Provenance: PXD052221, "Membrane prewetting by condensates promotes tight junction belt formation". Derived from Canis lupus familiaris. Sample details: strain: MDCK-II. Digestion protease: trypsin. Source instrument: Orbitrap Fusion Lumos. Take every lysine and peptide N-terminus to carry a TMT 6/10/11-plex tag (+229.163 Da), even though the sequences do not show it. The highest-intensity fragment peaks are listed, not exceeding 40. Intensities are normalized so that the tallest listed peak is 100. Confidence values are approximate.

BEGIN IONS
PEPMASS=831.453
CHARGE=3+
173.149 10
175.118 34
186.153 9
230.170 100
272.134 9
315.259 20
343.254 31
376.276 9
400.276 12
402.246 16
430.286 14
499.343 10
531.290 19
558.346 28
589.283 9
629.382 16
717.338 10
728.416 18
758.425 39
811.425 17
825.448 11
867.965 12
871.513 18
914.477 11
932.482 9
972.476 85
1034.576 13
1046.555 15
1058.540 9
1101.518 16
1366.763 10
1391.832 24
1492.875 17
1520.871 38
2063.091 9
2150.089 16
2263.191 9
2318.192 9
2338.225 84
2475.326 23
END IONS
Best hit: LSQAELYKEPTNEELNR (0.99)
Modifications: only the fixed ones; Chemical formula: C103[13C]8H180N26[15N]2O36; Theoretical neutral mass: 2491.3324 Da; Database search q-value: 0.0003; Precursor neutral mass: 2491.337 Da; Residues the ladder does not order: P10-E13, L15-N16
Peak annotations:
whole tag: 230.17
y8: 972.48
b5: 758.43
b9: 1520.87
y1: 175.12
b1: 343.25
b3: 558.35
b8: 1391.83
a1: 315.26
y4: 531.29
b6: 871.51
a9: 1492.88
y11^2: 811.43
y16: 2150.09
y9: 1101.52
b4: 629.38
y3: 402.25
b2: 430.29
b7: 1034.58
y12^2: 867.97
prec-H2O^3: 825.45
y2-NH3: 272.13
y13^2: 932.48